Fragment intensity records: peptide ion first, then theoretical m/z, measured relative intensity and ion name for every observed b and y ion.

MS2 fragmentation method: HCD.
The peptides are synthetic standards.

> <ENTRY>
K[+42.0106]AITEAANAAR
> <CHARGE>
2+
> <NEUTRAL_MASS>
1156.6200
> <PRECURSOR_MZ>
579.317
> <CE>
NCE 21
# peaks
175.12/4 y1
242.15/61 b2
246.16/5 y2
317.19/4 y3
355.23/63 b3
431.24/10 y4
456.28/13 b4
458.75/3 y9^2+
502.27/16 y5
573.31/29 y6
585.32/11 b5
656.36/7 b6
702.35/29 y7
727.40/4 b7
803.40/100 y8
912.48/4 b9
916.48/83 y9
983.52/1 b10
987.52/11 y10
END

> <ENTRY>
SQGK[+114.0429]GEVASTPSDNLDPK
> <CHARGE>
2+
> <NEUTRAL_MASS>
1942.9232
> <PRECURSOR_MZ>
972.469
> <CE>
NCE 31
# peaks
147.11/5 y1
216.10/11 b2
244.17/100 y2
273.12/5 b3
359.19/7 y3
515.26/20 b4
572.28/5 b5
586.32/11 y5
622.31/7 y12^2+
701.32/14 b6
800.39/22 b7
836.41/6 y15^2+
864.92/16 y16^2+
871.43/19 b8
885.43/61 y8
958.46/8 b9
986.48/20 y9
1059.51/19 b10
1073.51/40 y10
1144.55/51 y11
1243.62/23 y12
1372.66/6 y13
1429.68/29 y14
1700.77/10 b16
END

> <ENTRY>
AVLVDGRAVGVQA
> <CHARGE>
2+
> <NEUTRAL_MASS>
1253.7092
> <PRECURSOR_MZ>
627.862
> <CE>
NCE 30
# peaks
171.11/81 b2
218.11/51 y2
284.20/76 b3
317.18/4 y3
374.20/5 y4
383.27/5 b4
441.26/3 b9^2+
469.77/4 b10^2+
498.29/8 b5
700.41/2 y7
711.41/13 b7
757.43/35 y8
782.45/11 b8
872.46/100 y9
881.52/40 b9
938.54/32 b10
971.53/68 y10
1037.61/70 b11
1084.61/45 y11
END

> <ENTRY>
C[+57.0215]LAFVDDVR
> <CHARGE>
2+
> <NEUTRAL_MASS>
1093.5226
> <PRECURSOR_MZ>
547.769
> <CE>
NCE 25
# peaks
175.12/2 y1
274.12/42 b2
274.19/22 y2
345.16/40 b3
389.21/4 y3
492.23/8 b4
504.24/14 y4
591.30/3 b5
603.31/28 y5
750.38/49 y6
821.42/100 y7
934.50/5 y8
END

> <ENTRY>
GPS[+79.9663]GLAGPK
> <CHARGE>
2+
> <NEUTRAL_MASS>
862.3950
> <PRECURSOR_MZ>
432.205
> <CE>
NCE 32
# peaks
147.11/21 y1
155.08/86 b2
243.16/5 y5^2+
244.17/66 y2
301.19/88 y3
322.08/14 b3
372.22/100 y4
403.69/73 y8^2+
485.31/25 y5
542.33/100 y6
709.33/37 y7
END

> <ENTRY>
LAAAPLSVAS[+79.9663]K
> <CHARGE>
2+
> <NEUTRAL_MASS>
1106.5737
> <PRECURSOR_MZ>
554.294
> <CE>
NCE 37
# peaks
147.11/4 y1
185.13/100 b2
256.17/76 b3
314.11/3 y2
327.20/5 b4
385.15/2 y3
424.26/2 b5
484.22/3 y4
571.25/7 y5
781.39/16 y7
852.42/2 y8
923.46/4 y9
994.50/1 y10
END

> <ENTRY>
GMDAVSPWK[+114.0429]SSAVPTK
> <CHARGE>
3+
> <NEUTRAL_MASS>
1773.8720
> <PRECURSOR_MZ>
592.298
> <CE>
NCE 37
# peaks
147.11/31 y1
189.07/18 b2
248.16/21 y2
304.10/27 b3
345.21/100 y3
375.13/4 b4
444.28/9 y4
515.32/5 y5
559.30/7 y9^2+
602.35/10 y6
607.83/25 y10^2+
689.38/25 y7
931.52/15 y8
1117.60/8 y9
1214.65/9 y10
1301.68/4 y11
END

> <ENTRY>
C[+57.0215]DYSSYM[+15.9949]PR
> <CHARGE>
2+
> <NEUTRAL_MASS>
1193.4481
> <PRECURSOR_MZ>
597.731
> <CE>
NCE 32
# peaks
175.12/5 y1
272.17/23 y2
276.06/100 b2
419.21/11 y3
439.13/25 b3
526.16/2 b4
582.27/20 y4
669.30/48 y5
756.33/80 y6
919.40/49 y7
1034.42/16 y8
END